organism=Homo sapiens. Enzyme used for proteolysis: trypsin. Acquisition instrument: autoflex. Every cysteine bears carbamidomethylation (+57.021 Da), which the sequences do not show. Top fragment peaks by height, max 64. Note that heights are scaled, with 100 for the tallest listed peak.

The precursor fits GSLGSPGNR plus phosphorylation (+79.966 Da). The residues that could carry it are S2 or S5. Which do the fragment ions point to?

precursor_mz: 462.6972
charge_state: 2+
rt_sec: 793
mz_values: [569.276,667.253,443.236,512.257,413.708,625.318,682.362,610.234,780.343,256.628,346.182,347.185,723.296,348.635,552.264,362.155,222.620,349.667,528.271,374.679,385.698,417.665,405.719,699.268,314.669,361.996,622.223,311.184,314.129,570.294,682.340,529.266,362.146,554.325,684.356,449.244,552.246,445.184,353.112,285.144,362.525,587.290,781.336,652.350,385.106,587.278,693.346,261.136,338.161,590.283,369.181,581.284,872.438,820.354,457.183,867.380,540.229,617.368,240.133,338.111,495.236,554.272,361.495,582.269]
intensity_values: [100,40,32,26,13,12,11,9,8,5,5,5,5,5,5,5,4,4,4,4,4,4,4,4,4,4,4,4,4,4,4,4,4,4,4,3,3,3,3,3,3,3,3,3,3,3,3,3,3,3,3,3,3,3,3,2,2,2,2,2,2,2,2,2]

Localized to S5: GSLGS[+79.9663]PGNR. ion(s): y5 at 610.234, y6 at 667.253 and y7 at 780.343 | fits: S5 | does not fit: S2.

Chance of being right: 0.99
What each peak is:
  240.133 b3-H2O
  256.628 y5-H3PO4++
  285.144 y6-H3PO4++
  338.111 int. LGS[+79.9663]
  346.182 y3
  413.708 precursor-H3PO4++
  443.236 y4
  512.257 y5-H3PO4
  569.276 y6-H3PO4
  610.234 y5
  667.253 y6
  682.362 y7-H3PO4
  780.343 y7
  867.380 y8